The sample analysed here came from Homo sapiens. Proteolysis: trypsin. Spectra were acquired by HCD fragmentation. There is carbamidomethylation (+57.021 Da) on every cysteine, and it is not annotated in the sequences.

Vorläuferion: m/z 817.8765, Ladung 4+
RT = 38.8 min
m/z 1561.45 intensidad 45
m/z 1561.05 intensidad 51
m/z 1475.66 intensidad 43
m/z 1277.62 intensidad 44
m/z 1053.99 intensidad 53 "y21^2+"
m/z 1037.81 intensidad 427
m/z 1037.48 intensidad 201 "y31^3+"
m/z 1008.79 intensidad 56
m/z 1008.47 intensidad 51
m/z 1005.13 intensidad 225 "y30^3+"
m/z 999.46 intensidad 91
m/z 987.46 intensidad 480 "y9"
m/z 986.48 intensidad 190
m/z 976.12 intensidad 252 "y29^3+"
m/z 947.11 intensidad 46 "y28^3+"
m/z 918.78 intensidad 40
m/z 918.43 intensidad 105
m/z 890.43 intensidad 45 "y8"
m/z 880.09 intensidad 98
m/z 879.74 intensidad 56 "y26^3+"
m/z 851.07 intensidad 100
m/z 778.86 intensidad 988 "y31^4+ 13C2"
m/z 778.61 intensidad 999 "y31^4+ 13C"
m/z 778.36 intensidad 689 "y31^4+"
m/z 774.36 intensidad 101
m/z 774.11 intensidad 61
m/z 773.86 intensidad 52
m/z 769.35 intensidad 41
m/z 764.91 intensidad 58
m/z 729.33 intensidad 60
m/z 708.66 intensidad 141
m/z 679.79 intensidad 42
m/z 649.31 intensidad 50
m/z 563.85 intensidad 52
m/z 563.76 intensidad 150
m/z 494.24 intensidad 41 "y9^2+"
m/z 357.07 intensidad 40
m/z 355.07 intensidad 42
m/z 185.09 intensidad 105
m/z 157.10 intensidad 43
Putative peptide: SAPSSSDSATRDPSTSVPASGAHQPPQ(+0.98)TTEGEK [0.85]; none of these [0.15]
Modifications: deamidation on Q27 | Formula: C132H210N40O57 | Precursor mass error: +0.2 ppm | Protein: Serine/threonine-protein phosphatase 6 regulatory subunit 1 (PPP6R1, Q9UPN7) | Species: Homo sapiens | Observed mass: 3267.477 Da